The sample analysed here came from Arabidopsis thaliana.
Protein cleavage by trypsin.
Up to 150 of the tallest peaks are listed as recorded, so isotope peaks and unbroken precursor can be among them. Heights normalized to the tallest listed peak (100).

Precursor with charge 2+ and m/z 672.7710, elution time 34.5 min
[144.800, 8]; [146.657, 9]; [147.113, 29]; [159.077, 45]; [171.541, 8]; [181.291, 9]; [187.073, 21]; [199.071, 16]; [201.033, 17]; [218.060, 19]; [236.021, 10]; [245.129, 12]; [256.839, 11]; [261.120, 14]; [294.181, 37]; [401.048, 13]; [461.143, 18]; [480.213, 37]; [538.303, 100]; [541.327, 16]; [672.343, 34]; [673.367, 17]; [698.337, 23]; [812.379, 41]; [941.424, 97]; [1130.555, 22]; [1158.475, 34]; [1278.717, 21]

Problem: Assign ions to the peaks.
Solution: 147.113 [y1 +K]; 294.181 [y2 +F]; 538.303 [y4 +PF]; 698.337 [y5 +C(+57.02)]; 812.379 [y6 +N]; 941.424 [y7 +E]; 1158.475 [y9 +GC(+57.02)]; 187.073 [b2 +DA]; 159.077 [a2]; 218.060 [internal-GC(+57.02)]; 245.129 [internal-PF]

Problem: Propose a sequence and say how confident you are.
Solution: DAGC(+57.02)ENC(+57.02)PFFK (prob. 0.99)